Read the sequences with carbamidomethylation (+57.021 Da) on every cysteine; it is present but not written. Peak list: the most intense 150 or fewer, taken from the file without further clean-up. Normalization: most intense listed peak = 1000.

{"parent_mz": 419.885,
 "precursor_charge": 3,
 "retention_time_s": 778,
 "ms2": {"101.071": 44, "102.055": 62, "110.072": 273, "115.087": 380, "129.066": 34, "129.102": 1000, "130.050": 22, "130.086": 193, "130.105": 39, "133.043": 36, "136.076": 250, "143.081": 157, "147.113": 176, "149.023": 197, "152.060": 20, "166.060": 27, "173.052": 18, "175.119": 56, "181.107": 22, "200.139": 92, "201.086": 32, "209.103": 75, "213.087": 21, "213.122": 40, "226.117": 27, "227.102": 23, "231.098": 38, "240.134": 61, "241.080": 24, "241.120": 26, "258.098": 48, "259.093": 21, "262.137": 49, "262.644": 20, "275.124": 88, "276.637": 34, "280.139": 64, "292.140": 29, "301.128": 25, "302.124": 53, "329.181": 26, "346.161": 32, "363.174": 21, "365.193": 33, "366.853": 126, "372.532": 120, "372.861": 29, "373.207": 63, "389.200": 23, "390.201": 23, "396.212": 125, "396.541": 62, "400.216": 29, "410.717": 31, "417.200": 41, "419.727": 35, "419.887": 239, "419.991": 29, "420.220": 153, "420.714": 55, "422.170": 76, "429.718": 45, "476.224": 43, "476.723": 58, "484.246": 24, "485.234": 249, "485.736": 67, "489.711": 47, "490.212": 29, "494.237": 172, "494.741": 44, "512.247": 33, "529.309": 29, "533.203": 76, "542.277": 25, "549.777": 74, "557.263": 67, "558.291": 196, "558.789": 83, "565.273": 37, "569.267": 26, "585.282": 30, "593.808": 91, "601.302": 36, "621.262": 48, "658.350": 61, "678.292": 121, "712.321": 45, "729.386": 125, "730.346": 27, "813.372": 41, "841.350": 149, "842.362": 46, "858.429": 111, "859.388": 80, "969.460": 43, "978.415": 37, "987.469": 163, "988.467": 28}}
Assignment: AAKEEAERPEK - 99%
Modifications: none | Monoisotopic mass: 1256.6361 Da | Share of listed intensity explained: 53% | Backbone bonds with an ion: 9 of 10 | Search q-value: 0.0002 | Source protein: Glucosidase 2 subunit beta (Prkcsh, O08795) | Location: 178-188 | Organism: Mus musculus | Precursor neutral mass: 1256.633 Da | Residues whose order the peaks leave open: P9-E10
Interpreted peaks:
mz,ion
129.102,y1-H2O
115.087,a2
485.234,y8-H2O 2+
419.887,prec 3+
558.291,y9 2+
130.086,y1-NH3
147.113,y1
494.237,y8 2+
987.469,y8
143.081,b2
420.220,prec 3+ isotope
729.386,y6
858.429,y7
593.808,y10 2+
558.789,y9 2+ isotope
549.777,y9-NH3 2+
485.736,y8-H2O 2+ isotope
373.207,y3
102.055,imm. E
658.350,y5
712.321,b7-NH3
429.718,y7 2+
494.741,y8 2+ isotope
969.460,y8-H2O
130.105,y1-H2O isotope
512.247,int ERPE
365.193,y6 2+
400.216,b4
292.140,b6-NH3 2+
529.309,y4
988.467,y8 isotope
329.181,int AKE

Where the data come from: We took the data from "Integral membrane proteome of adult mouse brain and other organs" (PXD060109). This one is from Mus musculus. Experimental condition: genotype: wild type; material: kidney; extract: integral membrane fraction (carbonate-extracted); time: adult. Proteins were digested with trypsin.